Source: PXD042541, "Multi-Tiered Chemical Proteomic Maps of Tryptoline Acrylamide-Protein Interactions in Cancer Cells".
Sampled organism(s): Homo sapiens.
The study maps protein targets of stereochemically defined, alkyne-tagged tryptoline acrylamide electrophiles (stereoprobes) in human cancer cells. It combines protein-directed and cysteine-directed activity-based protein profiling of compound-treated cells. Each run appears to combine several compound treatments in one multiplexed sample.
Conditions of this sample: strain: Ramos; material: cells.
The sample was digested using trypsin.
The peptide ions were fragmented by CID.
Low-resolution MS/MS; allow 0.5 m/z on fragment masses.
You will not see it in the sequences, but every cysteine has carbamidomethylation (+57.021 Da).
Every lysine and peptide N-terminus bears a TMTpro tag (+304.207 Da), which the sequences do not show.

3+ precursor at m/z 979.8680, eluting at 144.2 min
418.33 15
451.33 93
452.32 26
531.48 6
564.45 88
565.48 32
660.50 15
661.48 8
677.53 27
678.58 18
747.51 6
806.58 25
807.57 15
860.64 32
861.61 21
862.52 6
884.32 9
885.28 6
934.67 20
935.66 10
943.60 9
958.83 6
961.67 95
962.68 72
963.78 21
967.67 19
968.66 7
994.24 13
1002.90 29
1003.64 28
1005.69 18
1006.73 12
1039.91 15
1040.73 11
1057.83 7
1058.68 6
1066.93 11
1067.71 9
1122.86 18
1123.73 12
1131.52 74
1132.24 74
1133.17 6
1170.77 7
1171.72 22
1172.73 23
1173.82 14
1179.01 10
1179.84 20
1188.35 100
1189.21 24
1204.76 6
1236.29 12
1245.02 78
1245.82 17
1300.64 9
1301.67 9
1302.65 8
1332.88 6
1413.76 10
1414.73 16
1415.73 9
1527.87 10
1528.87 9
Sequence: LLESLTPLCEDDNQAQEIIK
Confidence: confident, 99%
Close rivals: none close
Modified residues: only the fixed ones | Molecular formula: C115[13C]14H215N27[15N]4O43S | Calculated monoisotopic mass: 2936.5662 Da | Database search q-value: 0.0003 | Protein match: Inositol 1,4,5-triphosphate receptor associated 2 (IRAG2, Q12912) | Protein positions: 256-275 | Measured neutral mass: 2936.582 Da | Stretches of unproven order: C9-Q14
Peak labels:
418.33 15 b1
451.33 93 y1
452.32 26 y1 M+1
531.48 6 b2
564.45 88 y2
565.48 32 y2 M+1
660.50 15 b3
661.48 8 b3 M+1
677.53 27 y3
678.58 18 ?
747.51 6 b4
806.58 25 y4
807.57 15 y4 M+1
860.64 32 b5
861.61 21 b5 M+1
862.52 6 ?
884.32 9 y12²⁺
885.28 6 ?
934.67 20 y5
935.66 10 y5 M+1
943.60 9 b6-H2O
958.83 6 ?
961.67 95 b6
962.68 72 b6 M+1
963.78 21 ?
967.67 19 ?
968.66 7 ?
994.24 13 ?
1002.90 29 ?
1003.64 28 ?
1005.69 18 y6
1006.73 12 y6 M+1
1039.91 15 y15²⁺
1040.73 11 ?
1057.83 7 b16-H2O²⁺
1058.68 6 b7
1066.93 11 ?
1067.71 9 ?
1122.86 18 ?
1123.73 12 ?
1131.52 74 b17²⁺
1132.24 74 ?
1133.17 6 ?
1170.77 7 ?
1171.72 22 b8
1172.73 23 ?
1173.82 14 ?
1179.01 10 ?
1179.84 20 ?
1188.35 100 ?
1189.21 24 ?
1204.76 6 ?
1236.29 12 ?
1245.02 78 ?
1245.82 17 ?
1300.64 9 ?
1301.67 9 ?
1302.65 8 ?
1332.88 6 ?
1413.76 10 ?
1414.73 16 ?
1415.73 9 ?
1527.87 10 ?
1528.87 9 ?